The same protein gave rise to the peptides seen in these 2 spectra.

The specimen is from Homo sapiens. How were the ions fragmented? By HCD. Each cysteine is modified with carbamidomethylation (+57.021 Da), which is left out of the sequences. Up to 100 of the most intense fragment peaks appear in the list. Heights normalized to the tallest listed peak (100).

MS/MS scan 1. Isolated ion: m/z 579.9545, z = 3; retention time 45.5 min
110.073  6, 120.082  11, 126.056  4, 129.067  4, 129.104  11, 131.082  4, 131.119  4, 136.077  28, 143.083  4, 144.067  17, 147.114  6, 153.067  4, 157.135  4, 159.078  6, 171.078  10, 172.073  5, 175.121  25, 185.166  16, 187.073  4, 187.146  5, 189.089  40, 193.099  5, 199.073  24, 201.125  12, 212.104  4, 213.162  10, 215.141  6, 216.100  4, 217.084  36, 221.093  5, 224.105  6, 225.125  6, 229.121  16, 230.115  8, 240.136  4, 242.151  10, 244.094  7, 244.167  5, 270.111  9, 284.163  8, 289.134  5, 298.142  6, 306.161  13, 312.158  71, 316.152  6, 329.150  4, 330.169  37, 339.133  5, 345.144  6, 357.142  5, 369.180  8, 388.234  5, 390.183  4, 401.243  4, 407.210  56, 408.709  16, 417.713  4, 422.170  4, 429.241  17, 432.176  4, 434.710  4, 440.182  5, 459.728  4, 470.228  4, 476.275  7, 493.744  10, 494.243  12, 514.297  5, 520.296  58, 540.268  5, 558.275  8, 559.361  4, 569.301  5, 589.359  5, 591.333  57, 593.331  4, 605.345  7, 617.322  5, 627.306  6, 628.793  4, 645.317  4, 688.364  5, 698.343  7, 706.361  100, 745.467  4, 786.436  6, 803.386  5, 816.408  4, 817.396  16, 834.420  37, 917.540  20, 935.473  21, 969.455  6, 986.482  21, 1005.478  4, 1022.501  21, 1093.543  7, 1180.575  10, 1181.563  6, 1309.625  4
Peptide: N(+0.98)TLVESASTQDALTMR, 99%
Fragment matches:
706.361  y6
312.158  b3-H2O
520.296  y4
591.333  y5
407.210  y3
189.089  a2
834.420  y7
330.169  b3
217.084  b2
175.121  y1
199.073  b2-H2O
1022.501  y9
935.473  y8
429.241  b4
229.121  internal VE
185.166  internal LV-CO
817.396  y7-NH3
408.709  y7-H2O++
306.161  y2
201.125  internal VE-CO
213.162  internal LV
1180.575  y11
558.275  b5
230.115  internal TQ
1093.543  y10
698.343  b7-H2O
244.094  internal QD
159.078  internal SA
316.152  internal VES
345.144  internal TQD
298.142  internal VES-H2O
215.141  internal TL
627.306  b6-H2O
617.322  a6
540.268  b5-H2O
187.146  internal TL-CO
289.134  y2-NH3
803.386  b8
216.100  internal QD-CO
1309.625  y12
645.317  b6
401.243  a4
390.183  y3-NH3
212.104  internal TQ-H2O
417.713  y7++
131.082  internal SA-CO
1005.478  y9-NH3
432.176  internal STQD
459.728  y8-NH3++
187.073  internal DA
816.408  y7-H2O

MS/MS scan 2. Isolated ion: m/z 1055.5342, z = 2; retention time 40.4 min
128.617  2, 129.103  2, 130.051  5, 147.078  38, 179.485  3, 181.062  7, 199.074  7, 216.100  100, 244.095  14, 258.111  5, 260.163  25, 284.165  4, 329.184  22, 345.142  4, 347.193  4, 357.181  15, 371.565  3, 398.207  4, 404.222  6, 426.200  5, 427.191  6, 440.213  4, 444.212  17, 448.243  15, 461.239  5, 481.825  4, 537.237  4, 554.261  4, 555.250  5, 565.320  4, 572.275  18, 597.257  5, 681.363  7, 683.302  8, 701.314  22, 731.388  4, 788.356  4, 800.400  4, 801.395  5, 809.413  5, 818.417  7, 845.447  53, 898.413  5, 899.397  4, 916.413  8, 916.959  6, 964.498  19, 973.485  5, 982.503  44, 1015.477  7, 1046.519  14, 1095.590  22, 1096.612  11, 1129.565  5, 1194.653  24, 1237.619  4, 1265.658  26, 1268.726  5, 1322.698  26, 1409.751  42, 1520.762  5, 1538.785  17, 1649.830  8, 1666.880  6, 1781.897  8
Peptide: SQLDQESGAVIHPATQTSLQ, 99%
Fragment matches:
216.100  b2
845.447  y8
982.503  y9
1409.751  y14
147.078  y1
260.163  y2
1194.653  y11
329.184  b3
701.314  b6
1095.590  y10
964.498  y9-H2O
572.275  b5
444.212  b4
1538.785  y15
357.181  internal QLD
448.243  y4
1046.519  precursor-H2O++
244.095  internal DQ
916.413  b9
683.302  b6-H2O
1649.830  y16-NH3
1781.897  y17
199.074  b2-NH3
1015.477  b10
427.191  b4-NH3
916.959  b18-H2O++
555.250  b5-NH3
426.200  b4-H2O
258.111  internal QE
130.051  y1-NH3
973.485  b19-H2O++
788.356  b7
347.193  y3
554.261  b5-H2O
398.207  internal PATQ
345.142  internal QES

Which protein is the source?
Tumor necrosis factor receptor superfamily member 19 (TNFRSF19, Q9NS68).

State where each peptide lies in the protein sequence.
NTLVESASTQDALTMR (380-395), SQLDQESGAVIHPATQTSLQ (396-415).

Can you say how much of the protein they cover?
36 out of 423 residues (9%).